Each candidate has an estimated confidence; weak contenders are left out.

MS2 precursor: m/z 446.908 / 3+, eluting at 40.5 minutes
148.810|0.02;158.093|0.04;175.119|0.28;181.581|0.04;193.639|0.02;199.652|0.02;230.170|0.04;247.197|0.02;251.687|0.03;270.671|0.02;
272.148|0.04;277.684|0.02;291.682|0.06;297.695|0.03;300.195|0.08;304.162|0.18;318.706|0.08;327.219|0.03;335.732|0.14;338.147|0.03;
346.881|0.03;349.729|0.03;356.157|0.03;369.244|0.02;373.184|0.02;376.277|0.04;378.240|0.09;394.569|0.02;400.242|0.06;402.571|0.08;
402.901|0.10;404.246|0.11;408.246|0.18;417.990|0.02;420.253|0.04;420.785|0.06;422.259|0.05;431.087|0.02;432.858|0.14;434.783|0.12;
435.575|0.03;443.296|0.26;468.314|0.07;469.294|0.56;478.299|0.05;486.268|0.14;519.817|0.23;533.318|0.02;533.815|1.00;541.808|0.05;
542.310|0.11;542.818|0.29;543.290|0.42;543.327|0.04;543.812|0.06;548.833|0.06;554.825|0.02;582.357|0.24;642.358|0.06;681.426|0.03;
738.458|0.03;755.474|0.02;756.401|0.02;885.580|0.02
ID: (tmt)-RVNVGLS(ph)ER (high)
Modifications: a TMT 6/10/11-plex tag on the N-terminus and phosphorylation on S7
Calculated monoisotopic mass: 1337.7020 Da
Backbone bonds with an ion: 7 of 8
Protein's organism: Plasmodium falciparum
Annotated peaks:
* 158.09 = y1-NH3
* 175.12 = y1
* 193.64 = b1++
* 230.17 = intact tag
* 272.15 = y5-H3PO4++
* 291.68 = b3-NH3++
* 300.20 = b3++
* 304.16 = y2
* 349.73 = b4++
* 373.18 = y3-H3PO4
* 378.24 = b5++
* 434.78 = b6++
* 468.31 = b2-NH3
* 469.29 = b7-H3PO4++
* 486.27 = y4-H3PO4
* 533.82 = b8-H3PO4++
* 543.29 = y5-H3PO4
* 582.36 = b3-NH3
* 642.36 = y6-H3PO4
* 681.43 = b4-NH3
* 755.47 = b5
* 756.40 = y7-H3PO4

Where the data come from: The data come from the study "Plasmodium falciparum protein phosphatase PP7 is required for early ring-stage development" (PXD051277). Organism of origin: Plasmodium falciparum 3D7. Recorded for this sample: strain: 3D7 DiCre PP7-HA:loxP; material: schizonts (saponin-lysed parasite pellet); medium: RPMI 1640 with Albumax II in human erythrocytes; extract: SMOAC phosphopeptide enrichment, basic reversed-phase fractionation; tmt channels: vehicle (DMSO) vs rapamycin-induced PP7 disruption, 5 each; fraction: fraction 4. Enzyme: trypsin. For these measurements the instrument was Orbitrap Eclipse and fragmentation was done by CID.